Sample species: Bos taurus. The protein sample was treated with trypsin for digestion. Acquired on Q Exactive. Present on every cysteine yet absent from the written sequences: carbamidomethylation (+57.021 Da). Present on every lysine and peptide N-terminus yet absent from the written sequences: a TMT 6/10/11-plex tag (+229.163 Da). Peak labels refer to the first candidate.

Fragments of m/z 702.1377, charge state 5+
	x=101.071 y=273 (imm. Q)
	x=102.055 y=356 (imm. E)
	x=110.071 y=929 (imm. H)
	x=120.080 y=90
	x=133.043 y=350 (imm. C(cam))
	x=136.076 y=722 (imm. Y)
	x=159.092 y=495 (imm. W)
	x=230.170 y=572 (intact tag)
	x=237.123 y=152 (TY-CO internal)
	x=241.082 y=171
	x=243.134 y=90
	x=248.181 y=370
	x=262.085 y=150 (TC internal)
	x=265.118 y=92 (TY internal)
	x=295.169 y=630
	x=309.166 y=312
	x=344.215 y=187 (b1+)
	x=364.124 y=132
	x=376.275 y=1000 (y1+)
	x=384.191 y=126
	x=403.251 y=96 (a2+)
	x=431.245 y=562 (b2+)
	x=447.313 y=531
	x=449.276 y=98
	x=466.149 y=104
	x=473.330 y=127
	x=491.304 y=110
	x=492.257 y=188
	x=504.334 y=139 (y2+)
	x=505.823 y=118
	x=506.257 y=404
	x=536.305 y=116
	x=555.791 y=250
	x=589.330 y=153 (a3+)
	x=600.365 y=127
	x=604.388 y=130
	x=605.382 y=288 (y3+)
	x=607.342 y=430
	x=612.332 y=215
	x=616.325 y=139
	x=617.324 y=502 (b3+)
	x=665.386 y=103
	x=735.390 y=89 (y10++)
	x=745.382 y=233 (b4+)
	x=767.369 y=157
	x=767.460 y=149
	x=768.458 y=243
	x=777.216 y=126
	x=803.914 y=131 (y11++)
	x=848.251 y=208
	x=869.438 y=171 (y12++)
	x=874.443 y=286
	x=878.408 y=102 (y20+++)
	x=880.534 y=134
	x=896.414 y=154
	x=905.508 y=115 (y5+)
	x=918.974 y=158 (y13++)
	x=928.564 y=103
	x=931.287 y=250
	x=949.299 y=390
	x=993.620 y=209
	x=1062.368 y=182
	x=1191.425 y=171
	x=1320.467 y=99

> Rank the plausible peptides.
1) NSWQEGDTYTCVVMHEALHNHYTQK - 99%
Another precursor seems to contribute: TEVSNNHVLIYLDK (3+, m/z 701.73): y2+ 491.304, y3+ 604.388, b6+ 874.443, y5+ 880.534, y6+ 993.620